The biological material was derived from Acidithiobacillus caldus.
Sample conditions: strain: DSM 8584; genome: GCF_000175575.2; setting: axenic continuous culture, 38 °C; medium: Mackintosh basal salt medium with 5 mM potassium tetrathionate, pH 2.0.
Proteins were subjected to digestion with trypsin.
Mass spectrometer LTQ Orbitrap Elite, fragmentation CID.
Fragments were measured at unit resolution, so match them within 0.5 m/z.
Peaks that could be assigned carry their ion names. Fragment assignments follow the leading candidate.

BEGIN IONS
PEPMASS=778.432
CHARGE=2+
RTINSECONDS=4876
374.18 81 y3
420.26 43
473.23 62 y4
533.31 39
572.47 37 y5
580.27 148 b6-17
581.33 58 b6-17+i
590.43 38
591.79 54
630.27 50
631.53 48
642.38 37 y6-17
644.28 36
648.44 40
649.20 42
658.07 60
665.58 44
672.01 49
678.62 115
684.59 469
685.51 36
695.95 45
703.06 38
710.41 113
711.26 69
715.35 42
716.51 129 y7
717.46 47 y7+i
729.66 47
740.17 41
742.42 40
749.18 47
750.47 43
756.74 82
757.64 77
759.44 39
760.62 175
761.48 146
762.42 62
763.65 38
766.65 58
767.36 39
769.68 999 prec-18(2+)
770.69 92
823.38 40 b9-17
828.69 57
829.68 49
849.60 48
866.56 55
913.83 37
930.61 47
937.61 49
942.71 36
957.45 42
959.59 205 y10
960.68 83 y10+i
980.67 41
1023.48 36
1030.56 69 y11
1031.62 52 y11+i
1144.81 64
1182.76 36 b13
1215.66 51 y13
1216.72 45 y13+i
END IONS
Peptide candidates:
1) QIVANAGGEGSVVLNK [0.99]
Elemental formula: C66H114N20O23; Calculated mass: 1554.8366 Da; Matched intensity: 42%; Bonds covered: 7 of 15; Protein match: Chaperonin GroEL (groEL, A0A1E7YW66); Location: 453-468; Observed mass: 1554.849 Da